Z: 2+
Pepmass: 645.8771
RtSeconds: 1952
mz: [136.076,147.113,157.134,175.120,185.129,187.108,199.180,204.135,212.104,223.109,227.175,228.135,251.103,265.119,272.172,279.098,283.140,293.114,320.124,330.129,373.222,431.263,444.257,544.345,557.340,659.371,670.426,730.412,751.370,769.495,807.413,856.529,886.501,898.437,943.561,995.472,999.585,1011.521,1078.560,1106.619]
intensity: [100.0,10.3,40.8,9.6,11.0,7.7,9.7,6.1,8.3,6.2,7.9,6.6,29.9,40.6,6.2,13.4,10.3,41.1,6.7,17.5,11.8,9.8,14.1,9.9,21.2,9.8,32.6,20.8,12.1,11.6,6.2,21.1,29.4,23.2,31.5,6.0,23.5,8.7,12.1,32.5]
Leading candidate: AIYSSVLLATPR
Match confidence: confident
Formula: C59H99N15O17; Calculated monoisotopic mass: 1289.7343 Da; Error: +4.1 ppm; Explained intensity: 55%; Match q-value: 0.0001; Neutral mass: 1289.740 Da
Fragment assignments:
imm(Y): 136.076
a(2): 157.134
y(1): 175.120
b(2): 185.129
int(SV): 187.108
int(LL-CO): 199.180
int(YS-CO): 223.109
int(LL): 227.175
int(YS): 251.103
y(2): 272.172
y(3): 373.222
y(4): 444.257
y(5): 557.340
y(6): 670.426
y(7): 769.495
y(8): 856.529
y(9): 943.561
y(10): 1106.619
Probably co-isolated: YELGVADINLGK (2+, m/z 646.35): y(1) 147.113, y(2) 204.135, b(2) 293.114, y(4) 431.263, y(5) 544.345, y(6) 659.371, y(7) 730.412, y(9) 886.501, y(10) 999.585

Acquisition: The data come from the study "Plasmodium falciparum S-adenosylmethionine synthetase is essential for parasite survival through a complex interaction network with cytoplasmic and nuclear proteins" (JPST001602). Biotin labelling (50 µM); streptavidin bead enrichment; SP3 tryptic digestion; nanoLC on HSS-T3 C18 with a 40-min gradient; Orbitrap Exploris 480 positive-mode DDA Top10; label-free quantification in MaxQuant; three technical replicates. Conditions of this sample: organism: Plasmodium falciparum; strain: NF54; extract: streptavidin pull-down of biotinylated proteins; method: nanoLC-MS/MS Orbitrap Exploris 480 DDA positive mode. Proteolysis: trypsin. The peptide ions were fragmented by HCD.